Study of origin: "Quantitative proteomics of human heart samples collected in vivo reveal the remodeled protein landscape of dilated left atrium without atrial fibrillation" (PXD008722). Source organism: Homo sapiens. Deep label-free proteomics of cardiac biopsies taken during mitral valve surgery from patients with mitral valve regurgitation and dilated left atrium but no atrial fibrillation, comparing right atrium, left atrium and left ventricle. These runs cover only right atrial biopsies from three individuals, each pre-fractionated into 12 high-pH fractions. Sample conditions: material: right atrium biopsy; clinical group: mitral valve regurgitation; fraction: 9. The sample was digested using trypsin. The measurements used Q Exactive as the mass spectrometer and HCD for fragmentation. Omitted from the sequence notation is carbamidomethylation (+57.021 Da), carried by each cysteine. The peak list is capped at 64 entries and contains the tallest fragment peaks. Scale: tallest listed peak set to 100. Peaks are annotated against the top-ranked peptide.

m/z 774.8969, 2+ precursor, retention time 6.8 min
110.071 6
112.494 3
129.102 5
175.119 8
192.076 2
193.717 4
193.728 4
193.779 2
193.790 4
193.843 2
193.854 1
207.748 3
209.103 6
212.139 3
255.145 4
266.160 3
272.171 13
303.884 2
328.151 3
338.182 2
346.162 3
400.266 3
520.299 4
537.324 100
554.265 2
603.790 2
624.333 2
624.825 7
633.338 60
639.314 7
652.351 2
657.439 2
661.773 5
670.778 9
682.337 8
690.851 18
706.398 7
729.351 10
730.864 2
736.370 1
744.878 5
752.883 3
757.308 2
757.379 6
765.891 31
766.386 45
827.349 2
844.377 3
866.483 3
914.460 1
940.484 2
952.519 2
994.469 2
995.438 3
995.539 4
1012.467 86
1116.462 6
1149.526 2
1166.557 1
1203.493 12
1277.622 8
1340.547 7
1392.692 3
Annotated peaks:
175.119 → y1
272.171 → y2
400.266 → y3
537.324 → y4
652.351 → y5
866.483 → y7
633.338 → y10^2+
690.851 → y11^2+
554.265 → b5
1012.467 → b9
1149.526 → b10
1277.622 → b11
639.314 → b11^2+
255.145 → y2-NH3
520.299 → y4-NH3
624.333 → y10-H2O^2+
624.825 → y10-NH3^2+
682.337 → y11-NH3^2+
730.864 → y12-NH3^2+
995.438 → b9-NH3
765.891 → precursor-H2O^2+
766.386 → precursor-NH3^2+
266.160 → int(HK)
110.071 → imm. H
Call: APDNRETLDHKPR
P(correct): 0.99
Modified residues: none
Formula: C64H105N23O22
Error: -0.8 ppm
Bond coverage: 9 of 12
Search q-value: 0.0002
Protein's organism: Homo sapiens
Order taken from the database: A1-P2, N4-R5, T7-L8